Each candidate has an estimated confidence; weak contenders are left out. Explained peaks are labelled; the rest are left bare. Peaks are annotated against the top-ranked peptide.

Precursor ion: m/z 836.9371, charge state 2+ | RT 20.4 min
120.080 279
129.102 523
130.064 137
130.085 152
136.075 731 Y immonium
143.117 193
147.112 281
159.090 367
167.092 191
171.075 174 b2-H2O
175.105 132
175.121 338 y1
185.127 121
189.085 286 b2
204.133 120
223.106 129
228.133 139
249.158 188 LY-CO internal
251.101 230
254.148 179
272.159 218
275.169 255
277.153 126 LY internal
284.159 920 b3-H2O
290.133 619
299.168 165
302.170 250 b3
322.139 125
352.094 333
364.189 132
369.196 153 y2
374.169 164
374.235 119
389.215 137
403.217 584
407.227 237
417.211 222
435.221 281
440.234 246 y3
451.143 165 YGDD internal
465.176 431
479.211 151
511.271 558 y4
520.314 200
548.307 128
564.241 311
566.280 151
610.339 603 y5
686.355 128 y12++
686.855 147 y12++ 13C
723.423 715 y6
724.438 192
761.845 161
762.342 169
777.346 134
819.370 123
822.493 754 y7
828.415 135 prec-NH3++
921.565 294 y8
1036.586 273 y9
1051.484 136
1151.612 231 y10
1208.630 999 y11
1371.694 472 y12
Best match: TSLYGDDVVIVAAH[Carbamidomethyl]R (very likely)
PTMs: carbamidomethylation on H14
Theoretical neutral mass: 1671.8580 Da
Error: +1.0 ppm
Bond coverage: 13 of 14
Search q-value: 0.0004
Source protein: 3-ketoacyl-CoA thiolase 2, peroxisomal (PED1, Q56WD9)
Taxon: Arabidopsis thaliana
Observed mass: 1671.860 Da
Residues whose order the peaks leave open: T1-S2

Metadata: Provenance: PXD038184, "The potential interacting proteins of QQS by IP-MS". Material from Arabidopsis thaliana was analysed. Experimental condition: material: anthers; time: flower stage 12-15; extract: immunoprecipitate. Proteolytic enzyme: trypsin. Run on LTQ, fragmented with HCD.